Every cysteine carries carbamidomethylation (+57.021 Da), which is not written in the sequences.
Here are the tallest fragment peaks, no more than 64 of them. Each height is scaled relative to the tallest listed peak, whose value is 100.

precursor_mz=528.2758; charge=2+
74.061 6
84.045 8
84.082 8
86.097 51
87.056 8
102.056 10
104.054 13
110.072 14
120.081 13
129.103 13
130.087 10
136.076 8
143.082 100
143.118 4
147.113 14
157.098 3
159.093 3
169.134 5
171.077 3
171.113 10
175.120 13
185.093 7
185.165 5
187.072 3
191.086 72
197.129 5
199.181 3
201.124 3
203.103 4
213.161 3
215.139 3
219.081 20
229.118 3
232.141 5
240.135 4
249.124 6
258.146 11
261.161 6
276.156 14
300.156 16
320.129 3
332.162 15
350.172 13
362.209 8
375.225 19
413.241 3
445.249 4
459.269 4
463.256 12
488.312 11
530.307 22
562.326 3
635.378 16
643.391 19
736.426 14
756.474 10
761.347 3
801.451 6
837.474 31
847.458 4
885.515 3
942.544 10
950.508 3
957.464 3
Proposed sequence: SMTTFLVEK - confident, 99%
Modified residues: none
Molecular formula: C47H78N10O15S
Theoretical neutral mass: 1054.5369 Da
Precursor mass error: +0.2 ppm
Backbone bonds with an ion: 7 of 8
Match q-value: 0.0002
Neutral mass: 1054.537 Da
Peak identities:
147.113: y1
276.156: y2
375.225: y3
488.312: y4
635.378: y5
736.426: y6
837.474: y7
219.081: b2
320.129: b3
129.103: y1-H2O
130.087: y1-NH3
258.146: y2-H2O
950.508: y8-H2O
191.086: a2
185.093: int TT-H2O
185.165: int LV-CO
201.124: int VE-CO
203.103: int TT
213.161: int LV
229.118: int VE
249.124: int TF
261.161: int FL
332.162: int TTF-H2O
350.172: int TTF
362.209: int TFL
463.256: int TTFL
74.061: T immonium
84.045: E-H2O immonium
84.082: K-NH3 immonium
86.097: L/I immonium
102.056: E immonium
104.054: M immonium
120.081: F immonium

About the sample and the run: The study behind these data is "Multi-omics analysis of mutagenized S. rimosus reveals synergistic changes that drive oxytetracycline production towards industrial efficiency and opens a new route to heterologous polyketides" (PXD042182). Biological source: Streptomyces rimosus subsp. rimosus. Recorded for this sample: material: cells. Cleaved with trypsin. Mass spectrometer: Q Exactive HF. Processing: isotope clusters collapsed and converted to charge 1; other peaks left as measured.